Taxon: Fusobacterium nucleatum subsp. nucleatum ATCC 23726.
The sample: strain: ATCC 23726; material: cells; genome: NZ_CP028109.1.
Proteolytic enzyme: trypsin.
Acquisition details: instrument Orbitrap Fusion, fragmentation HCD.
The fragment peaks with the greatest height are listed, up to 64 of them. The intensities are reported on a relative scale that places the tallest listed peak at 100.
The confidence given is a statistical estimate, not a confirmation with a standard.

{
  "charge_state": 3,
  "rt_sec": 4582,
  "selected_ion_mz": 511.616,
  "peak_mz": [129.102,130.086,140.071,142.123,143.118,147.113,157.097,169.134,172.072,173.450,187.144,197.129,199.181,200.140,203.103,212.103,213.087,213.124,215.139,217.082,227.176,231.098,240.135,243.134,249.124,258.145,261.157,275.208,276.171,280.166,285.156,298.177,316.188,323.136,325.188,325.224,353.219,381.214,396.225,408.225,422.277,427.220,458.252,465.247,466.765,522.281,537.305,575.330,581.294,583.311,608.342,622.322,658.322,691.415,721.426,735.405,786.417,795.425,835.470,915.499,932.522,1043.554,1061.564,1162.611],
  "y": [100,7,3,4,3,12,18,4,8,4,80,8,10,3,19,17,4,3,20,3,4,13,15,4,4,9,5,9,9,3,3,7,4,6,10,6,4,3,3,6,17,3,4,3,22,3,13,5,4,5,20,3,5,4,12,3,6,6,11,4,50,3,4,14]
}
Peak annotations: 147.11 y1 +K, 275.21 y2 +K, 422.28 y3 +F, 537.31 y4 +D, 608.34 y5 +A, 721.43 y6 +L, 835.47 y7 +N, 932.52 y8 +P, 466.77 y8²⁺, 1061.56 y9 +E, 1162.61 y10 +T, 157.10 b2 +GV, 258.15 b3 +T, 130.09 y1-NH3, 915.50 y8-NH3, 458.25 y8-NH3²⁺, 1043.55 y9-H2O, 522.28 y9-H2O²⁺, 240.14 b3-H2O, 353.22 b4-H2O, 583.31 b6-H2O, 129.10 a2, 187.14 internal TI-CO, 197.13 internal TI-H2O, 203.10 internal TE-CO, 212.10 internal PN, 213.09 internal TE-H2O, 215.14 internal TI, 231.10 internal TE, 276.17 internal FK, 298.18 internal TIT-H2O, 316.19 internal TIT, 325.19 internal PNL, 396.23 internal PNLA, 658.32 internal PNLADF
Proposed sequence: GVTITEPNLADFKK
Posterior probability: 0.99
Chemical formula: C69H113N17O22
Calculated mass: 1531.8246 Da
Matched intensity: 81%
Bonds covered: 12 of 13
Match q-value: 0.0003
Source protein: Sialic acid-binding periplasmic protein SiaP (siaP, D5RBC6)
Taxon: Fusobacterium nucleatum
Neutral mass: 1531.826 Da
Further peaks fit a co-eluting peptide: GNILVDFNK, 2+, precursor 510.28. Ions: 172.07 b2, 261.16 y2, 285.16 b3, 408.23 y3, 622.32 y5, 735.41 y6